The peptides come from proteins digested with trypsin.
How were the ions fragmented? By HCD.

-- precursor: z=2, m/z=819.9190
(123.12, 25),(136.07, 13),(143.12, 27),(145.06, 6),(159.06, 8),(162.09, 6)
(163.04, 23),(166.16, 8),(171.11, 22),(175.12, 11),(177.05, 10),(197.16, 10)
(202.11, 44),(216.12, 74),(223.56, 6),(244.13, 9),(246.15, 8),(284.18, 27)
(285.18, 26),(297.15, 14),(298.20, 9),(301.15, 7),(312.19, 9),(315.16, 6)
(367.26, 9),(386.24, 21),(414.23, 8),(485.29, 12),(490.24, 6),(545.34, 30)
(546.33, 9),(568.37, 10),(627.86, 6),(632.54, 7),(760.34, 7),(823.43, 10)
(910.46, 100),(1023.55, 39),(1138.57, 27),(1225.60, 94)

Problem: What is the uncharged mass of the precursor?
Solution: Neutral mass = 2 × (m/z − 1.00728) = 1637.823 Da.

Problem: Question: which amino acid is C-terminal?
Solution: Arginine, i.e. R.

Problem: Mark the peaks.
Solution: y8+ at 910.46; y11+ at 1225.60; y9+ at 1023.55; y5+ at 545.34; a2+ at 143.12; y10+ at 1138.57; b2+ at 171.11; a5+ at 386.24; b4-H2O+ at 297.15; imm Y at 136.07; y1+ at 175.12; y7+ at 823.43; int. SGV at 244.13; b5+ at 414.23; y2+ at 246.15; int. SG at 145.06; b4+ at 315.16

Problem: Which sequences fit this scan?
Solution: GLSGVSDISYDTVVAR
Confidence in the match: near certain, 99%
Other candidates: -

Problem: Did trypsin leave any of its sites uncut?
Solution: The peptide contains none.